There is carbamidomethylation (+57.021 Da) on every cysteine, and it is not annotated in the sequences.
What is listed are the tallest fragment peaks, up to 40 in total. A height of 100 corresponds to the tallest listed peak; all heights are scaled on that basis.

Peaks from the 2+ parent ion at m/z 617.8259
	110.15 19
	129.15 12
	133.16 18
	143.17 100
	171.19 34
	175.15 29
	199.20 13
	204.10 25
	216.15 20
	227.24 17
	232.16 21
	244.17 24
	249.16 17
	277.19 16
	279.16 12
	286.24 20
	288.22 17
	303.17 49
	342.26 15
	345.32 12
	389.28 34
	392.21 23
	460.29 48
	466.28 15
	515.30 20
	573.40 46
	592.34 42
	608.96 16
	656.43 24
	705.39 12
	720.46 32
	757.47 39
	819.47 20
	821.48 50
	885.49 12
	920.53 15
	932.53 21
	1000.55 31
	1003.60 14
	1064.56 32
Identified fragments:
175.15 → y1
288.22 → y2
389.28 → y3
460.29 → y4
573.40 → y5
720.46 → y6
821.48 → y7
1064.56 → y9
171.19 → b2
286.24 → b3
515.30 → b5
932.53 → y8-NH3
466.28 → y8-H2O^2+
757.47 → b7-H2O
143.17 → a2
608.96 → parent-H2O^2+
Match: GIDQTM[+15.9949]LATLR (prob. 99%)
Elemental formula: C51H91N15O18S; Theoretical neutral mass: 1233.6387 Da; Intensity explained: 53%; Bonds covered: 9 of 10; Measured neutral mass: 1233.637 Da; Stretches of unproven order: G1-I2

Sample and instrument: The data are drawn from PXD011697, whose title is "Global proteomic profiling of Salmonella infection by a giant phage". Sample source (organism): Salmonella phage SPN3US. Enzyme used for proteolysis: trypsin. Mass spectrometer used: Orbitrap Fusion Lumos. Low-resolution MS/MS; allow 0.5 m/z on fragment masses.